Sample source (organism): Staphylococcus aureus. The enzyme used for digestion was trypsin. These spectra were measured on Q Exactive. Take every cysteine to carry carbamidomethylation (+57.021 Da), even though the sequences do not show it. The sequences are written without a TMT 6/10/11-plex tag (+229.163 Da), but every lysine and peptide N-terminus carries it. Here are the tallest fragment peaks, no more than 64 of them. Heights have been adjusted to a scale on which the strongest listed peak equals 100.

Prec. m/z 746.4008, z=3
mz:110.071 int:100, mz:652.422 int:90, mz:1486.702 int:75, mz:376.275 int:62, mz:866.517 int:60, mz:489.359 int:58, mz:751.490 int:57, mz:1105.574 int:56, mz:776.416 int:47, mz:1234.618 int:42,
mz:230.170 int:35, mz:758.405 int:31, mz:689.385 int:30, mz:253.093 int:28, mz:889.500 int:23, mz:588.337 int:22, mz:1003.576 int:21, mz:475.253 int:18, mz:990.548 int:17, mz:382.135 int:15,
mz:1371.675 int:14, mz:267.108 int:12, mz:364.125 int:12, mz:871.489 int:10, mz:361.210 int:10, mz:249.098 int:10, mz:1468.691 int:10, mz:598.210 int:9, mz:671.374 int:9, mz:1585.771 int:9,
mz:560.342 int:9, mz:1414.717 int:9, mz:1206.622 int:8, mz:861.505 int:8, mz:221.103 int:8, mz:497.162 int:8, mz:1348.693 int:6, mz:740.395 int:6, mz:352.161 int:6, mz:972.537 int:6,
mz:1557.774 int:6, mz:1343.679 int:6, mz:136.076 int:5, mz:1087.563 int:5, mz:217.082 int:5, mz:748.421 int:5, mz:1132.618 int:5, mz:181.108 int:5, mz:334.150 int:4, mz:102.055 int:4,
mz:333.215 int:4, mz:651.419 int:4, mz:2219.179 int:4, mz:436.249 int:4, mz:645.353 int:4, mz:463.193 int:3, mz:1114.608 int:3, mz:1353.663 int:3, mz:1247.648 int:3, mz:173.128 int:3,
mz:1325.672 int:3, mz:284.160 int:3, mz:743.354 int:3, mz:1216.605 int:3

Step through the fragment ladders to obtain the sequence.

Converting the precursor at m/z 746.4008 (3+) to neutral mass gives 2236.181 Da.

y series, reading in from the C-terminus, initial value water plus a proton (19.018):
y1 376.275: +357.257 = K(+229.16)
y2 489.359: +113.084 = L/I
y3 652.422: +163.063 = Y
y4 751.490: +99.068 = V
y5 866.517: +115.027 = D
y6 1003.576: +137.059 = H
y7 1132.618: +129.042 = E
y8 1247.648: +115.030 = D
y9 1348.693: +101.045 = T
The gap from the last y ion to the whole peptide (MH+) is 888.49, which corresponds to an unread stretch

The b ladder begins at 1.007 (a proton) and is read from the N-terminus:
b1 361.210: +360.203 = M with the terminal +229.16
b2 475.253: +114.043 = N
b3 588.337: +113.084 = L/I
b4 689.385: +101.048 = T
b5 776.416: +87.031 = S
b6 889.500: +113.084 = L/I
b7 990.548: +101.048 = T
b8 1105.574: +115.026 = D
b9 1234.618: +129.044 = E
b10 1371.675: +137.057 = H
b11 1486.702: +115.027 = D
b12 1585.771: +99.069 = V
Last b ion to MH+ minus water: 633.41 = an unread stretch

MNLTSITDEHDVYLK is the matched peptide, and its calculated mass is 2236.182 Da. Note that the steps do not separate L from I.

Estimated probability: 99%
Explained peaks: 376.275: y1, 489.359: y2, 652.422: y3, 751.490: y4, 866.517: y5, 1003.576: y6, 1132.618: y7, 1247.648: y8, 1348.693: y9, 361.210: b1, 475.253: b2, 588.337: b3, 689.385: b4, 776.416: b5, 889.500: b6, 990.548: b7, 1105.574: b8, 1234.618: b9, 1371.675: b10, 1486.702: b11, 1585.771: b12, 1114.608: y7-H2O, 671.374: b4-H2O, 758.405: b5-H2O, 871.489: b6-H2O, 972.537: b7-H2O, 1087.563: b8-H2O, 1216.605: b9-H2O, 1353.663: b10-H2O, 1468.691: b11-H2O, 333.215: a1, 560.342: a3, 748.421: a5, 861.505: a6, 1206.622: a9, 1343.679: a10, 1557.774: a12, 740.395: precursor-H2O^3+, 217.082: int. TD, 249.098: int. EH-H2O, 253.093: int. HD, 267.108: int. EH, 352.161: int. HDV, 364.125: int. DEH-H2O, 382.135: int. DEH, 497.162: int. DEHD, 102.055: imm. E, 110.071: imm. H, 136.076: imm. Y, 230.170: cleaved tag